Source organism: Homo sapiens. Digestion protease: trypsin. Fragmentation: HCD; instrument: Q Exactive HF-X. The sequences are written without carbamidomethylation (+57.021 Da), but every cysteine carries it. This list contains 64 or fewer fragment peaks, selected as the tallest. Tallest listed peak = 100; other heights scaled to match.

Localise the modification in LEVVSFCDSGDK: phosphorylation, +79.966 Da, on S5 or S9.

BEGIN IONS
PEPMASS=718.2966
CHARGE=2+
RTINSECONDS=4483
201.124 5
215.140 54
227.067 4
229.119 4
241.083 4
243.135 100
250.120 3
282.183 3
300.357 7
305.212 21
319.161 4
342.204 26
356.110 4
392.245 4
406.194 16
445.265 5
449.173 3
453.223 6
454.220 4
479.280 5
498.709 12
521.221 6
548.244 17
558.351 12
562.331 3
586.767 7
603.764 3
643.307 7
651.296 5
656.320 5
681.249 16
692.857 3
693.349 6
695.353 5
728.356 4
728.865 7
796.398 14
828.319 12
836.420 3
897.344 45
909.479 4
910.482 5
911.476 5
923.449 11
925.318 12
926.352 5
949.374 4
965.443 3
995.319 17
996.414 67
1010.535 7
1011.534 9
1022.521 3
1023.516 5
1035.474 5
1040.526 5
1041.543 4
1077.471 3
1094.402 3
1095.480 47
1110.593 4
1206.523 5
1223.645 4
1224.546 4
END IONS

Placement on S5 fits y4 at 406.194, y6 at 681.249 and y7 at 828.319; placement on S9 does not. So it is S5: LEVVS[+79.9663]FCDSGDK.

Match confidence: almost certain
Peak annotations:
319.161,y3
406.194,y4
521.221,y5
681.249,y6
828.319,y7
995.319,y8
243.135,b2
342.204,b3
449.173,y8-H3PO4^2
996.414,y9-H3PO4
498.709,y9-H3PO4^2
1095.480,y10-H3PO4
548.244,y10-H3PO4^2
215.140,a2
201.124,int(EV-CO)
229.119,int(EV)